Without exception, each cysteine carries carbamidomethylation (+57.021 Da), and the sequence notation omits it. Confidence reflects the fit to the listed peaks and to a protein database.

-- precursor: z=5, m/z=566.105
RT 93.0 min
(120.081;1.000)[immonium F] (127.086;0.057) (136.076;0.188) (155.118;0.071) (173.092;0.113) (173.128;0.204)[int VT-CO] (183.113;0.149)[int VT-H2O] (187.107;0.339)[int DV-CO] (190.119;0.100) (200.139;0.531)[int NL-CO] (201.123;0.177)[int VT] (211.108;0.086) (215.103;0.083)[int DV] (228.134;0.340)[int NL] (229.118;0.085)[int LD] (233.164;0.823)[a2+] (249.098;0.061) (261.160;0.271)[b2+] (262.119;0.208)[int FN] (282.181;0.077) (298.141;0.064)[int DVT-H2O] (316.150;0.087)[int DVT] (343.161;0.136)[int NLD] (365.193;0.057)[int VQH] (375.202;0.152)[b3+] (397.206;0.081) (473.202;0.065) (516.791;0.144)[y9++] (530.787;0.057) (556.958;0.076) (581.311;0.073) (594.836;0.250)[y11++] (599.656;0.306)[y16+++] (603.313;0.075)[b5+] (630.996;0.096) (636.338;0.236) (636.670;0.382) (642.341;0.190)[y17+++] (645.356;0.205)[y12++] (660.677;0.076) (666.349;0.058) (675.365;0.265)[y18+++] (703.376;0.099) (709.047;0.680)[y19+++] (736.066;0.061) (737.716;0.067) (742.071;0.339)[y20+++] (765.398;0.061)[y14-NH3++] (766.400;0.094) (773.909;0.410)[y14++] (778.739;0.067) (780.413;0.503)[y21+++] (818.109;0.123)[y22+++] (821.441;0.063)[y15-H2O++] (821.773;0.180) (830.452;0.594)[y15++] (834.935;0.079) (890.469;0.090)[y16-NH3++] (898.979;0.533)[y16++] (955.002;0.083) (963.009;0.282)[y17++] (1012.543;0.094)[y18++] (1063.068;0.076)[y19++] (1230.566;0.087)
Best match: LFNLDVTVQHLQETGVGRTVNAMRK 99%
Elemental formula: C122H204N38O37S
Matched intensity: 78%
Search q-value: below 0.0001
Organism: Trichoplusia ni
Neutral mass: 2825.489 Da
Order not fixed by the main ion series: L1-F2, Q12-E13, G15-V16, G17-K25

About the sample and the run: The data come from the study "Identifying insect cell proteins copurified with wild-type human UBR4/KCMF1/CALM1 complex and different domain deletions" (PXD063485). The sample was taken from Trichoplusia ni. Experimental condition: strain: High Five cells; material: purified recombinant human UBR4/KCMF1/CALM1 complex with copurified insect proteins; extract: HisTrap affinity and size-exclusion purification. Protease used: trypsin. Instrument used: Orbitrap Exploris 480. Fragmentation used: HCD.